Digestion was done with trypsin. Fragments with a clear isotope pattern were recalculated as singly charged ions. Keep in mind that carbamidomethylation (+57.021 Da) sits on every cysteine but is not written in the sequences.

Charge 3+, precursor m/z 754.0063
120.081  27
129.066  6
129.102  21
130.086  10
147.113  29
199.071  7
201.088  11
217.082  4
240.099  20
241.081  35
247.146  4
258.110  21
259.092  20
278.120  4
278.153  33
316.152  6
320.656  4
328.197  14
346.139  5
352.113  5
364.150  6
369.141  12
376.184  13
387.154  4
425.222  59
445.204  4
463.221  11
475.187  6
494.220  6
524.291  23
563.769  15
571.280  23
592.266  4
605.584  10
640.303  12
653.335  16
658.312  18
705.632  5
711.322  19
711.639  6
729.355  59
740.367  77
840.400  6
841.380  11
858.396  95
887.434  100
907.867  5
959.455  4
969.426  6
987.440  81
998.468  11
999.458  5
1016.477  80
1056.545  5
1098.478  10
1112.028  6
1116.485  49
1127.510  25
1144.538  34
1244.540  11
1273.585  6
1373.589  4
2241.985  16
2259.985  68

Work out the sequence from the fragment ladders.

The precursor appears at m/z 754.0063 with charge 3+; its neutral mass is 2258.997 Da.

y fragments, read from the C-terminus, starting with one water and one proton (19.018):
y1 147.113: +128.095 = K
y2 278.153: +131.040 = M
y3 425.222: +147.069 = F
y4 524.291: +99.069 = V
y5 653.335: +129.044 = E
y6 740.367: +87.032 = S
y7 887.434: +147.067 = F
y8 1016.477: +129.043 = E
y9 1144.538: +128.061 = Q
y10 1273.585: +129.047 = E
The whole peptide (MH+) lies 986.42 above the last y ion, matching an unassigned stretch

From the N-terminus, the b series, with one proton (1.007) as its origin:
b 328.197: +327.190 = an unassigned stretch
b 571.280: +243.083 = a gap that fits D + Q, or E + N, or G + W (order open)
b 658.312: +87.032 = S
b 729.355: +71.043 = A
b 858.396: +129.041 = E
b 987.440: +129.044 = E
b 1116.485: +129.045 = E
b 1244.540: +128.055 = Q
b 1373.589: +129.049 = E

Partial sequence: (327.190 Da)(243.083 Da)SAEEEQEFSEVFMK.

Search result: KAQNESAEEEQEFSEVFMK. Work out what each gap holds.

327.190 Da is KAQ, whose residues add up to 327.191.
243.083 Da is NE, whose residues add up to 243.086.
The peptide's calculated mass is 2259.000 Da.

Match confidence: 99%
Fragment ions:
887.434,y7
858.396,b8
987.440,b9
1016.477,y8
740.367,y6
425.222,y3
729.355,b7
1116.485,b10
241.081,internal-EE-H2O
1144.538,y9
278.153,y2
147.113,y1
120.081,F immonium
1127.510,y9-NH3
524.291,y4
571.280,b5
258.110,internal-EQ
129.102,y1-H2O
240.099,internal-EQ-H2O
259.092,internal-EE
658.312,b6
653.335,y5
563.769,y9-H2O++
328.197,b3
369.141,internal-EEQ-H2O
640.303,b6-H2O
998.468,y8-H2O
1244.540,b11
201.088,internal-AE
463.221,internal-FSEV
1098.478,b10-H2O
130.086,y1-NH3
199.071,internal-ES-H2O
364.150,internal-EFS
494.220,b9++
316.152,internal-SEV
1273.585,y10
969.426,b9-H2O
346.139,internal-EFS-H2O
999.458,y8-NH3
217.082,internal-ES
320.656,b6-H2O++
247.146,internal-VF
387.154,internal-EEQ
1373.589,b12